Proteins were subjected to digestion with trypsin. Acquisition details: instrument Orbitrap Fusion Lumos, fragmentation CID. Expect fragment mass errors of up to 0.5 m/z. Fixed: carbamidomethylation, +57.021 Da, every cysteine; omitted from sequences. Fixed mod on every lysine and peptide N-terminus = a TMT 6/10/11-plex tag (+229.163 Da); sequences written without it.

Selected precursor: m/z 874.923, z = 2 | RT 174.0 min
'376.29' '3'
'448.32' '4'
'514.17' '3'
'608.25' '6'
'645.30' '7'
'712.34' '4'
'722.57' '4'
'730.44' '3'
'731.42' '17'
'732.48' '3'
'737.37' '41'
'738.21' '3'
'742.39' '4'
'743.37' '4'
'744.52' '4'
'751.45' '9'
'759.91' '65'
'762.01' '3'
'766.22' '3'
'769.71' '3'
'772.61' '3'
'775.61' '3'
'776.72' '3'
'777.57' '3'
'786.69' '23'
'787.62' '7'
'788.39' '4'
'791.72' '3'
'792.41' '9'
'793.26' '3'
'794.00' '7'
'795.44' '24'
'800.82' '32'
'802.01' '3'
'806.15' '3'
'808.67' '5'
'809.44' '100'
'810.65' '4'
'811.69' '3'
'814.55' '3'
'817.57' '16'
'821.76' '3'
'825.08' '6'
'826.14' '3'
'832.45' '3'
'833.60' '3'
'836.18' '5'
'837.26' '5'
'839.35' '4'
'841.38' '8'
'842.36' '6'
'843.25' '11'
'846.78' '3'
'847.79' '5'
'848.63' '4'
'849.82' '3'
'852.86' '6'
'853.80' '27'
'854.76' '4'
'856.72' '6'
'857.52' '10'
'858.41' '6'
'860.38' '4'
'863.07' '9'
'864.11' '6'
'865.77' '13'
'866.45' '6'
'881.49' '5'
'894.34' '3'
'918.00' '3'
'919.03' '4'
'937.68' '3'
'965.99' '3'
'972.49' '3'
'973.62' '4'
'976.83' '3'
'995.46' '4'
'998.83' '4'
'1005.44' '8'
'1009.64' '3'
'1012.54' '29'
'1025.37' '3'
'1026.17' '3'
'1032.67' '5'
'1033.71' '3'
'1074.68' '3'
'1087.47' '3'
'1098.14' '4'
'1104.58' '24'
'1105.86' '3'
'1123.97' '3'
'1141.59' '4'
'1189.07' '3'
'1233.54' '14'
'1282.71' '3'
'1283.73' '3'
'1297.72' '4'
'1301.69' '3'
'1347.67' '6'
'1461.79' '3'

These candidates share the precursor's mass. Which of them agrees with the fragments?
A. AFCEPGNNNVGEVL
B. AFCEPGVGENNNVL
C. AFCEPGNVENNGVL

Choice C (AFCEPGNVENNGVL).

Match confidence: 0.99
Ions assigned: {"b4": 737.37, "y10": 1012.54, "b8": 1104.58, "b9": 1233.54, "prec-H2O(2+)": 865.77, "y8-NH3": 841.38, "b7": 1005.44, "y6": 645.30, "b3": 608.25, "b10": 1347.67, "b2": 448.32, "y10-NH3": 995.46, "y11": 1141.59, "b8-NH3": 1087.47, "b11": 1461.79, "b4 isotope": 738.21}